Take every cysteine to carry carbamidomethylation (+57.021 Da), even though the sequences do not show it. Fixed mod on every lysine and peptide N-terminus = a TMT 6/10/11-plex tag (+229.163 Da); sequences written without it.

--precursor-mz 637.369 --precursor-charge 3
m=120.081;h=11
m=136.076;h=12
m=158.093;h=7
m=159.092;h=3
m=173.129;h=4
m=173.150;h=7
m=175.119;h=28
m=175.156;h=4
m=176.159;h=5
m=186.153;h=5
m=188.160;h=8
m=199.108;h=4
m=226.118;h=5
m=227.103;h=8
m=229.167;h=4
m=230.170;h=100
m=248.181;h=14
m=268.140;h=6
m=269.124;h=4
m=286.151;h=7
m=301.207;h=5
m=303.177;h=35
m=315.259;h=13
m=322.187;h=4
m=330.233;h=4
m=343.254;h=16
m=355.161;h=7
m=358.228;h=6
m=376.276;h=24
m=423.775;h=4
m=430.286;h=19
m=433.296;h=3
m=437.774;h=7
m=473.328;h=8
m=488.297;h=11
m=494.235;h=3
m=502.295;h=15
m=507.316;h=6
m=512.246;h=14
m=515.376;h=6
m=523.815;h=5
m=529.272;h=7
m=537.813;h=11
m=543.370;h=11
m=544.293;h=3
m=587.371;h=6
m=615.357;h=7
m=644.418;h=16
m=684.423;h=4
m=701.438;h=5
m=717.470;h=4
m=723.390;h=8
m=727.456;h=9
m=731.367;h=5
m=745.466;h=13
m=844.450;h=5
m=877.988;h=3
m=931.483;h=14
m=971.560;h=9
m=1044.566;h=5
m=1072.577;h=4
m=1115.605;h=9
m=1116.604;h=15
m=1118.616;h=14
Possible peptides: {"AKSEEALSEMK": 0.90}
PTMs: only the fixed ones
Molecular formula: C74[13C]12H147N16[15N]3O26S
Share of listed intensity explained: 27%
Cleavages seen: 7 of 10
Taxon: Mus musculus
Stretches of unproven order: K2-E4, S8-E9
Assigned peaks:
m=120.081;h=11 none
m=136.076;h=12 none
m=158.093;h=7 none
m=159.092;h=3 none
m=173.129;h=4 none
m=173.150;h=7 none
m=175.119;h=28 none
m=175.156;h=4 none
m=176.159;h=5 none
m=186.153;h=5 none
m=188.160;h=8 none
m=199.108;h=4 none
m=226.118;h=5 none
m=227.103;h=8 none
m=229.167;h=4 none
m=230.170;h=100 tag ion
m=248.181;h=14 none
m=268.140;h=6 none
m=269.124;h=4 none
m=286.151;h=7 none
m=301.207;h=5 b1
m=303.177;h=35 none
m=315.259;h=13 none
m=322.187;h=4 none
m=330.233;h=4 none
m=343.254;h=16 none
m=355.161;h=7 none
m=358.228;h=6 none
m=376.276;h=24 y1
m=423.775;h=4 none
m=430.286;h=19 none
m=433.296;h=3 none
m=437.774;h=7 b4++
m=473.328;h=8 none
m=488.297;h=11 none
m=494.235;h=3 none
m=502.295;h=15 b5++
m=507.316;h=6 y2
m=512.246;h=14 none
m=515.376;h=6 none
m=523.815;h=5 none
m=529.272;h=7 none
m=537.813;h=11 b6++
m=543.370;h=11 none
m=544.293;h=3 none
m=587.371;h=6 none
m=615.357;h=7 none
m=644.418;h=16 none
m=684.423;h=4 none
m=701.438;h=5 none
m=717.470;h=4 none
m=723.390;h=8 y4
m=727.456;h=9 none
m=731.367;h=5 none
m=745.466;h=13 none
m=844.450;h=5 none
m=877.988;h=3 none
m=931.483;h=14 none
m=971.560;h=9 none
m=1044.566;h=5 none
m=1072.577;h=4 none
m=1115.605;h=9 none
m=1116.604;h=15 none
m=1118.616;h=14 none

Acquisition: Derived from Mus musculus. Protein cleavage by trypsin. Instrument | Q Exactive HF.